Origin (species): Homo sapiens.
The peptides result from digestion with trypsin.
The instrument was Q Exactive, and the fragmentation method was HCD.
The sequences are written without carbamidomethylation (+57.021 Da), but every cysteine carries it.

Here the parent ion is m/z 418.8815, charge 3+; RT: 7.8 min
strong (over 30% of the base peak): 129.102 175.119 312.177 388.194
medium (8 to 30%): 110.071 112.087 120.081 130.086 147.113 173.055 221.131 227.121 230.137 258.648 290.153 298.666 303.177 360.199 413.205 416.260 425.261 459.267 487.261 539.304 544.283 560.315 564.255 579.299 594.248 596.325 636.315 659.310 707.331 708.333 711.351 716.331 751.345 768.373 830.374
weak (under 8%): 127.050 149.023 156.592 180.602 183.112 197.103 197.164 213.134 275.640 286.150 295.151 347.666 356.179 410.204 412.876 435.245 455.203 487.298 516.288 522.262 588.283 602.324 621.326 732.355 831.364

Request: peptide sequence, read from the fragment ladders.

Precursor (3+) at m/z 418.8815: neutral mass 1253.623 Da.

The y series goes from the C-terminus, and its starting value is water plus a proton (19.018):
y1 175.119: +156.101 = R
y2 312.177: +137.058 = H
y3 425.261: +113.084 = L/I
y4 539.304: +114.043 = N
y5 596.325: +57.021 = G
y6 711.351: +115.026 = a gap consistent with D
y7 768.373: +57.022 = G
The whole peptide (MH+) lies 486.26 above the last y ion, matching a gap, not read here

b ladder, starting at 1.007 for a proton, read from the N-terminus:
b ion 388.194: +387.187 = a gap, not read here
b ion 487.261: +99.067 = V
b ion 544.283: +57.022 = G
b ion 659.310: +115.027 = a gap consistent with D
b ion 716.331: +57.021 = G
b ion 830.374: +114.043 = N
The gap from the last b ion to the whole peptide (MH+, less water) is 406.25, which corresponds to a gap, not read here

What the steps support is [387.187]VG[115.027]GNLHR; they leave the rest open. Each L may be isoleucine.

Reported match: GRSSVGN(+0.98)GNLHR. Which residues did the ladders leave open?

- GRSS: calculated 387.187, observed 387.187
- N(+0.98): calculated 115.027, observed 115.027
Calculated mass 1253.622 Da; observed 1253.623 Da.

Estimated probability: 0.99
What each peak is:
mz,ion
175.119,y1+
388.194,b4+
312.177,y2+
659.310,b7+
596.325,y5+
110.071,imm(H)
544.283,b6+
425.261,y3+
830.374,b9+
459.267,a5+
487.261,b5+
768.373,y7+
716.331,b8+
539.304,y4+
298.666,y5++
711.351,y6+
751.345,y7-NH3+
360.199,a4+
290.153,y5-NH3++
112.087,imm(R-NH3)
413.205,parent-NH3+++
173.055,internal-GN(+0.98)
579.299,y5-NH3+
156.592,y2++
356.179,y6++
412.876,parent-H2O+++
347.666,y6-NH3++
295.151,y2-NH3+
197.103,b2-NH3+
213.134,y3++
516.288,a6+